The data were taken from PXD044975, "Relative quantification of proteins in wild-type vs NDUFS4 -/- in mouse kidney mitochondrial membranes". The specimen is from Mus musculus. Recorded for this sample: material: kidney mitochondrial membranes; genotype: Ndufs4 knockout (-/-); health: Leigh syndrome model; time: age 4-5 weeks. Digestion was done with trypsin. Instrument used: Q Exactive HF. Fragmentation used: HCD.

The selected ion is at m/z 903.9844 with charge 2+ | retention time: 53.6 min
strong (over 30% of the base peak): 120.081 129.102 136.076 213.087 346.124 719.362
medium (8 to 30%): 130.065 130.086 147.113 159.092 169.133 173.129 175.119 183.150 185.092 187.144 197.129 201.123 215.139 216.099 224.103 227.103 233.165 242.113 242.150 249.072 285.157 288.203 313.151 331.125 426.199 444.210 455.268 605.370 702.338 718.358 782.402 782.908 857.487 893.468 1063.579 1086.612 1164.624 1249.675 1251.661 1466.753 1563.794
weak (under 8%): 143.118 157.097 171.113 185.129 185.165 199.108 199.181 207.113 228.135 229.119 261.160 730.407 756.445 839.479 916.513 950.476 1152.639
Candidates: {"KAGWTIVTPPTPVIPDD": "80%"}
Measured neutral mass: 1805.954 Da
Marked peaks:
m/z 159.092: W immonium
m/z 249.072: y2
m/z 346.124: y3
m/z 756.445: b7
m/z 839.479: b8-18
m/z 857.487: b8
m/z 950.476: y9
m/z 1152.639: b11